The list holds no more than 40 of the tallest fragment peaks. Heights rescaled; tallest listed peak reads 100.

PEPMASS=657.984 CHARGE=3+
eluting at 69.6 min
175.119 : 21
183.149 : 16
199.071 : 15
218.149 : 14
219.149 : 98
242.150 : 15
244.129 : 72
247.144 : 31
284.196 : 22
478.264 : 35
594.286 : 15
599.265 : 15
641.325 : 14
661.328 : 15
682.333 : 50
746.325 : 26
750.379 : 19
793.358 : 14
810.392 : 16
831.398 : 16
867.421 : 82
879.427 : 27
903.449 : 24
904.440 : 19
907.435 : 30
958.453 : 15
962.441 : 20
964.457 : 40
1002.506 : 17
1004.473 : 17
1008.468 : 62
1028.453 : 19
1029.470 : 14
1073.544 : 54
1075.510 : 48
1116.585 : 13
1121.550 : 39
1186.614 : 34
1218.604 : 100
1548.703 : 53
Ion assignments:
ion	m/z
y2	218.149
a2	219.149
b2	247.144
y4	478.264
y5	641.325
y7	867.421
y8	1004.473
y13-CH4SO	1548.703
Top hit: FVLSQM(ox)M(ox)VHPEYPYAK (prob. 0.90)
Calculated monoisotopic mass: 1970.9270 Da

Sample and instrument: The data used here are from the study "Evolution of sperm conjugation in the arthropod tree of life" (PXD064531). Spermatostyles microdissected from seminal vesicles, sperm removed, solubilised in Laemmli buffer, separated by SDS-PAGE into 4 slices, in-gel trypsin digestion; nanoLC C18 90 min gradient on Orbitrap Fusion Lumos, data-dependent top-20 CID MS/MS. Conditions of this sample: organism: Cuerna striata; material: spermatostyles (pooled from several males); extract: SDS-PAGE gel slice, in-gel tryptic digest; fraction: gel slice 3. Peptides were produced with trypsin as the protease. For these measurements the instrument was Orbitrap Fusion Lumos.